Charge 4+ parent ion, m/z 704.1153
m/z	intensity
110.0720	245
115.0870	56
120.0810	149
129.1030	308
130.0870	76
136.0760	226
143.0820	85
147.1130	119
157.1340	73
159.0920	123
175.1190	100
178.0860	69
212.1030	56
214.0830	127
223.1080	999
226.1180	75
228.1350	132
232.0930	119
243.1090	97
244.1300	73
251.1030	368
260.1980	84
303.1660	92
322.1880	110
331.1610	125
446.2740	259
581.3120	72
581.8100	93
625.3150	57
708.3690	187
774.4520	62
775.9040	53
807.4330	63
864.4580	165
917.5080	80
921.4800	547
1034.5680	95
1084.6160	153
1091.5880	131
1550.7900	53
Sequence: SYVSSGVINLDKPSNPSSHEVVAWIK - low, 60%
Neutral mass: 2812.432 Da
Peaks accounted for:
  110.07 imm H
  129.10 y1-H2O
  130.09 y1-NH3
  136.08 imm Y
  147.11 y1
  159.09 imm W
  212.10 NP internal
  214.08 SSG-H2O internal
  223.11 a2
  228.14 IN internal
  232.09 SSG internal
  244.13 DK internal
  251.10 b2
  260.20 y2
  331.16 VSSG internal
  446.27 y3
  775.90 y14²⁺
  1550.79 y14

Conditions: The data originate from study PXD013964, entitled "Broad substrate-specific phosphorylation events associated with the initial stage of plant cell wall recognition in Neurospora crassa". The material is from Neurospora crassa. Conditions of this sample: strain: FGSC 2489; genotype: wild type; medium: Vogel's salts, pre-grown on 2% sucrose; treatment: D-galacturonic acid + L-rhamnose; dose: 1 mM each; time: 2 minute. Digestion was done with trypsin. The spectra were recorded on Q Exactive.